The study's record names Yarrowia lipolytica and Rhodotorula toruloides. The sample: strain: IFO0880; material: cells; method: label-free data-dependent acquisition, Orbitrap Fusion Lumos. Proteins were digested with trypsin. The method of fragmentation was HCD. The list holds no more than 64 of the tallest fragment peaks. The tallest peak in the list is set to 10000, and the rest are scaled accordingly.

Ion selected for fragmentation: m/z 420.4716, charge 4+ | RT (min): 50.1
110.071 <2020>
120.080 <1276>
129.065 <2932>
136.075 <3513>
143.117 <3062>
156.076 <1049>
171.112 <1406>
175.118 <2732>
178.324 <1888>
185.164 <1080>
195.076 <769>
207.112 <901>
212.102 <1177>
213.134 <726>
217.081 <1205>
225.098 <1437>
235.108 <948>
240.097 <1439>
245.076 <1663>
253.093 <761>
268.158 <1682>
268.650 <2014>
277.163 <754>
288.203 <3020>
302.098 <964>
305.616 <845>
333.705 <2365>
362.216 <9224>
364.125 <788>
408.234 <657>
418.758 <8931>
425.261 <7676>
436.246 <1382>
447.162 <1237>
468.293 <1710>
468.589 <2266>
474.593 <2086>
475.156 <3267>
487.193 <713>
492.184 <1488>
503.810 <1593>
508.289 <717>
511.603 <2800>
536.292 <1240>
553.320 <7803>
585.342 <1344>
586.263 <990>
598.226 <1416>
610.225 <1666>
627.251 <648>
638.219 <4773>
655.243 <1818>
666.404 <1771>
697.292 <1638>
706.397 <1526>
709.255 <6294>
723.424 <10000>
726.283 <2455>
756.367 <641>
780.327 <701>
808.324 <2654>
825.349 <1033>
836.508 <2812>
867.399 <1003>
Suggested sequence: EQDHYAVLGLQHLR
ID confidence: high, 99%
Could also be: none in contention
Cleavages seen: 12 of 13
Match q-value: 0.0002
Neutral mass: 1677.857 Da
Peaks accounted for: 110.071 -> imm. H, 136.075 -> imm. Y, 143.117 -> internal AV-CO, 171.112 -> internal AV, 175.118 -> y1, 207.112 -> internal YA-CO, 213.134 -> y3 2+, 225.098 -> internal DH-CO, 235.108 -> internal YA, 240.097 -> b2-H2O, 253.093 -> internal DH, 268.650 -> y4-NH3 2+, 277.163 -> y4 2+, 288.203 -> y2, 333.705 -> y5 2+, 362.216 -> y6 2+, 408.234 -> y3-NH3, 418.758 -> y7 2+, 425.261 -> y3, 436.246 -> y11 3+, 468.293 -> y8 2+, 474.593 -> y12 3+, 487.193 -> internal DHYA, 492.184 -> b4-H2O, 503.810 -> y9 2+, 536.292 -> y4-NH3, 553.320 -> y4, 585.342 -> y10 2+, 655.243 -> b5-H2O, 666.404 -> y5, 706.397 -> y6-NH3, 723.424 -> y6, 726.283 -> b6-H2O, 825.349 -> b7-H2O, 836.508 -> y7